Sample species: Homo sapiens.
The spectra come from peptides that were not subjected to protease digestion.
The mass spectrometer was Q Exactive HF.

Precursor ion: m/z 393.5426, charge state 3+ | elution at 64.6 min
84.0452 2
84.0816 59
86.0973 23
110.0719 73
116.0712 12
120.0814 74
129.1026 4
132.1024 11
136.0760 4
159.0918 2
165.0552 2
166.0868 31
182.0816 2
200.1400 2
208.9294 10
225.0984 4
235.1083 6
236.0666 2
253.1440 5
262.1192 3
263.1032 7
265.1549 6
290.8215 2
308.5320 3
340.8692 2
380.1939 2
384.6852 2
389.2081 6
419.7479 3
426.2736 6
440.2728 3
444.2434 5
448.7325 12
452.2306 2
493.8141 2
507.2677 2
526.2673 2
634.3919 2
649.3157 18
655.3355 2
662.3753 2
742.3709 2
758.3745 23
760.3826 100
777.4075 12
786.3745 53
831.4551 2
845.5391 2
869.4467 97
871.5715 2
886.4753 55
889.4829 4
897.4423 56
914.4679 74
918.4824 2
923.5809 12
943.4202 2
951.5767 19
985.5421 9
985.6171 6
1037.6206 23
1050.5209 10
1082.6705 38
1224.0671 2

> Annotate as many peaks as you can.
166.0868 (y1 +F), 265.1549 (y2 +V), 1050.5209 (y8), 662.3753 (b5), 777.4075 (b6 +D), 389.2081 (b6²⁺), 914.4679 (b7 +H), 507.2677 (b8²⁺ +V), 760.3826 (b6-NH3), 897.4423 (b7-NH3), 448.7325 (b7-H2O²⁺), 886.4753 (a7), 84.0816 (imm K-NH3), 110.0719 (imm H), 120.0814 (imm F)

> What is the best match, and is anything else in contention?
1. KMRFVDHVF | 0.98